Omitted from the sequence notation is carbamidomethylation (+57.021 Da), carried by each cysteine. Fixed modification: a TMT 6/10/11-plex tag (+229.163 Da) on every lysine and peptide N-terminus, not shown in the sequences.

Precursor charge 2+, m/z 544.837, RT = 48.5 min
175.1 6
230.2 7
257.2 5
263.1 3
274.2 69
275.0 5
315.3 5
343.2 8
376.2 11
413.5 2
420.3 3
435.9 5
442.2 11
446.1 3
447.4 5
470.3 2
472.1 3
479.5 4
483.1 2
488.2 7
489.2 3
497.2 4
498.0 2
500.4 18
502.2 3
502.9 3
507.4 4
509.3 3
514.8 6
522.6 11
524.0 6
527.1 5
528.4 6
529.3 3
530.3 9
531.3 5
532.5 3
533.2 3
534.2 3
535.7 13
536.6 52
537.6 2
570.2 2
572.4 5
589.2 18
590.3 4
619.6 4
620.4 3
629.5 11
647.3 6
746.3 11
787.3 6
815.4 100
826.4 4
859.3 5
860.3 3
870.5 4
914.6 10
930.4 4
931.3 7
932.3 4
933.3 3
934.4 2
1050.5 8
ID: LVFPEVR [probable, 95%]
PTMs: only the fixed ones
Bond coverage: 5 of 6
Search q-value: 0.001
Source protein: Protein sidekick-1 (SDK1, Q7Z5N4)
Residues: 1384-1390
Neutral mass: 1087.659 Da
Identified fragments: y1 = 175.1, y2-NH3 = 257.2, y2 = 274.2, b1 = 343.2, b2 = 442.2, parent-H2O 2+ = 535.7, parent-NH3 2+ = 536.6, b3 = 589.2, b3 isotope = 590.3, y5 = 647.3, y6 = 746.3, b5 = 815.4, b6 = 914.6

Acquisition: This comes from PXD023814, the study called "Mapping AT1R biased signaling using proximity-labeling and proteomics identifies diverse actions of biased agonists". Source species: Homo sapiens. Sample details: material: cells (streptavidin-enriched proximity-labeled proteins); genotype: doxycycline-inducible AT1R-APEX overexpression; extract: biotin-streptavidin enrichment; method: TMT multiplexed labeling, Orbitrap. Protease: trypsin. The spectra were recorded with CID fragmentation. Fragments were measured at unit resolution, so match them within 0.5 m/z.